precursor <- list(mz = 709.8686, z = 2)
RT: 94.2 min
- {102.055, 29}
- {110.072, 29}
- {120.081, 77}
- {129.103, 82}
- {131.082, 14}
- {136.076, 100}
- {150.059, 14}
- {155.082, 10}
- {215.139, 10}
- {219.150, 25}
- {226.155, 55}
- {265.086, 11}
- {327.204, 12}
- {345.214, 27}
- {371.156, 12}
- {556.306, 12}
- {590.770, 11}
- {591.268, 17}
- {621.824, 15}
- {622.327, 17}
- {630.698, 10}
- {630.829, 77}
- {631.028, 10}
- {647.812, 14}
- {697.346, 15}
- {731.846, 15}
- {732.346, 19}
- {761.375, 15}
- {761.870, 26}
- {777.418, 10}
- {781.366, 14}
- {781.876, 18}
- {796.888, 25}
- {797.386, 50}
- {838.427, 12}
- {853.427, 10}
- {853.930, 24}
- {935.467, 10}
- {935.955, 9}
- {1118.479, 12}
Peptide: SAPGTDLAKILSDM
Probability correct: 0.90
Next best: none in contention
Modified residues: none
Precursor mass error: +7.3 ppm
Explained intensity: 16%
Backbone bonds with an ion: 4 of 13
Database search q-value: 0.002
Protein match: Keratin, type I cytoskeletal 19 (KRT19, P08727)
Taxon: Homo sapiens
Explained peaks:
* 630.829 = y12++
* 622.327 = y12-NH3++
* 621.824 = y12-H2O++
* 131.082 = a2
* 150.059 = y1
* 265.086 = y2
* 777.418 = y7

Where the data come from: Organism of origin: Homo sapiens. Human ileum-derived organoids with doxycycline-inducible NEUROG3 were differentiated into enteroendocrine cells to study prohormone processing. CRISPR-Cas9 knockouts of hormone-processing proteases (PCSK1, PCSK2, PCSK1/PCSK2, CPE, CPB1 and others) were compared with parental and wild-type sibling clones by peptidomics of intracellular lysates and stimulated secretomes, in technical triplicates. Recorded for this sample: genotype: CPE knockout. Data were acquired on peptides that had not been treated with a protease. Instrument | Orbitrap Exploris 480.